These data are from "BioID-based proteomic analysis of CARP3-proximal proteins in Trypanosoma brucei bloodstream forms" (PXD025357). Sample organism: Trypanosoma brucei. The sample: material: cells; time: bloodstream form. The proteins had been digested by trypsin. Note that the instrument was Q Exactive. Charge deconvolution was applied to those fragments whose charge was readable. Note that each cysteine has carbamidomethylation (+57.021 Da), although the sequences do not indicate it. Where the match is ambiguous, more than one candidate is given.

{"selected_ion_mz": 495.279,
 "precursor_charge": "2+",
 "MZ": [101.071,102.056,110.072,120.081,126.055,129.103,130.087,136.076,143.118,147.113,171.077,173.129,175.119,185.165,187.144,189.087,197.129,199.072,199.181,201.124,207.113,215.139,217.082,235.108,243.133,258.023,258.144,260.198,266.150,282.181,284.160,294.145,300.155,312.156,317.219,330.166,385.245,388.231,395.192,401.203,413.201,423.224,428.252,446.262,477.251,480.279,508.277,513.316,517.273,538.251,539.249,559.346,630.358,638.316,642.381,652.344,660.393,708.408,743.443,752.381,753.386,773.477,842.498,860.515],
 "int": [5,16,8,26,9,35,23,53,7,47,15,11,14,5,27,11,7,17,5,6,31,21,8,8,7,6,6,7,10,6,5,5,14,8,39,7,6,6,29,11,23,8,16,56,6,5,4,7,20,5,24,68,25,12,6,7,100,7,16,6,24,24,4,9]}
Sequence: ESLTLEGIK (confident, 99%)
Share of listed intensity explained: 59% | Bond coverage: 8 of 8 | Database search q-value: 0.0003 | Organism: Trypanosoma brucei | Measured neutral mass: 988.543 Da
Fragment assignments: 102.056 is a1, 129.103 is y1-18, 130.087 is y1-17, 147.113 is y1, 173.129 is int SL-28, 187.144 is int LT-28, 189.087 is a2, 197.129 is int LT-18, 199.072 is b2-18, 201.124 is int SL, 215.139 is int LT, 217.082 is b2, 243.133 is int LE, 260.198 is y2, 300.155 is int LEG, 312.156 is b3-18, 317.219 is y3, 330.166 is b3, 401.203 is int TLEG, 413.201 is b4-18, 428.252 is y4-18, 446.262 is y4, 559.346 is y5, 642.381 is y6-18, 660.393 is y6, 773.477 is y7, 842.498 is y8-18, 860.515 is y8